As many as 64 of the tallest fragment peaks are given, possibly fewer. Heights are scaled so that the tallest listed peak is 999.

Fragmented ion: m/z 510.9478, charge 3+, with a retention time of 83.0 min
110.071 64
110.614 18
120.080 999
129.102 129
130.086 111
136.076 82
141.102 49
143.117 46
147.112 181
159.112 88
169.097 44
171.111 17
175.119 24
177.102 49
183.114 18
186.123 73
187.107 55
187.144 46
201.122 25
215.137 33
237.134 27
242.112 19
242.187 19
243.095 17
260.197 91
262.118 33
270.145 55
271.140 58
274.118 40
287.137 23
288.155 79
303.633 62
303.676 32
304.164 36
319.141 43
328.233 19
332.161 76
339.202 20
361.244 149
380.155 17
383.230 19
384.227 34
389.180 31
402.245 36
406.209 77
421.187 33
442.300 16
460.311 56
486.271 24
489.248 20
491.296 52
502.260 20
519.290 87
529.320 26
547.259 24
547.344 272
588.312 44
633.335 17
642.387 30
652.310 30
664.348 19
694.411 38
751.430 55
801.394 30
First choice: YK(+57.02)GIFNGFSVTLK (confidence 0.50); or (+57.02)-YKGIFNGFSVTLK (confidence 0.25)
Interpreted peaks, assuming the first: Imm-F 120.08, y5 547.34, y1 147.11, y3 361.24, y1-H2O 129.10, y1-NH3 130.09, y2 260.20, int SV-CO 159.11, b4 519.29, Imm-Y 136.08, int SVT 288.16, b3 406.21, b2-NH3 332.16, y4 460.31, y7 751.43, int SV 187.11, int SVT-H2O 270.15, a4 491.30, int TL-CO 187.14, int GI-CO 143.12, int SV-H2O 169.10, int FNG 319.14, y6 694.41, int TL 215.14, int FN 262.12, b3-NH3 389.18, int VT 201.12, b4-NH3 502.26, y2-H2O 242.19, int VT-H2O 183.11, int GI 171.11, y4-H2O 442.30

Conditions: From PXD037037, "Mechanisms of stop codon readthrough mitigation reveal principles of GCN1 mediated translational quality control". The study's record names Caenorhabditis elegans and Homo sapiens. Protease used: trypsin. Fragmentation was carried out by HCD, with Q Exactive HF as the instrument.